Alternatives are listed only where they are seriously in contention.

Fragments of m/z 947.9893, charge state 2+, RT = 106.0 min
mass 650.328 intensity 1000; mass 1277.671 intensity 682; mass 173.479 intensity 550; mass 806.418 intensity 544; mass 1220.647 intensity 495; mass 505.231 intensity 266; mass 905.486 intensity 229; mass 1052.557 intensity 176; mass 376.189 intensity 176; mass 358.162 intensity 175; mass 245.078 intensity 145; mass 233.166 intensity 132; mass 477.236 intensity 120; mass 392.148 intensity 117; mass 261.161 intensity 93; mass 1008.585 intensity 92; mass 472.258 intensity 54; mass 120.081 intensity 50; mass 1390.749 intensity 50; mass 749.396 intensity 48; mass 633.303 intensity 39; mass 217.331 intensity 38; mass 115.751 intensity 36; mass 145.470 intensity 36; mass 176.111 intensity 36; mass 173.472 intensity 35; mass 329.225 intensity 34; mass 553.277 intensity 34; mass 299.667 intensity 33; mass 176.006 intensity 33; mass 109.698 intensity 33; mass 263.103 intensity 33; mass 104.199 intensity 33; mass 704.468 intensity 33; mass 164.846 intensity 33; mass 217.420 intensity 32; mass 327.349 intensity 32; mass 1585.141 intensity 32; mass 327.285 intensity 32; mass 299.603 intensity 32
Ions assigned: 553.28 -> y5+, 650.33 -> y6+ +P, 749.40 -> y7+ +V, 806.42 -> y8+ +G, 905.49 -> y9+ +V, 1052.56 -> y10+ +F, 1220.65 -> y12+ +PA, 1277.67 -> y13+ +G, 1390.75 -> y14+ +I, 261.16 -> b2+ +LF, 376.19 -> b3+ +D, 505.23 -> b4+ +E, 633.30 -> y6-NH3+, 233.17 -> a2+, 477.24 -> a4+, 245.08 -> int. DE, 263.10 -> int. FD, 358.16 -> int. DEI, 392.15 -> int. FDE, 472.26 -> int. PAFVG, 120.08 -> immonium F
Hits:
* LFDEIGPAFVGVPGGYTR (99%)
Modifications: none
Chemical formula: C89H131N21O25
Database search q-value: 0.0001
From protein: Large ribosomal subunit protein bL17 (rplQ, Q72CF3)
Position in protein: 79-96
Species: Nitratidesulfovibrio vulgaris
Observed mass: 1893.964 Da
Order not fixed by the main ion series: L1-F2, P7-A8, G14-R18

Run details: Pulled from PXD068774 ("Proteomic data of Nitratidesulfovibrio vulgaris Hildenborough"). The sample was sourced from Nitratidesulfovibrio vulgaris str. Hildenborough. Sample conditions: strain: Hildenborough DSM 644; material: whole cell pellet; treatment: no sulfamethoxazole; dose: 0 µM; medium: hydrogen, acetate, sulfate; time: day 31, late stationary phase; extract: tryptic digest of crude extract. Proteins were cut into peptides with trypsin. MS/MS on Orbitrap Fusion, fragmentation by HCD.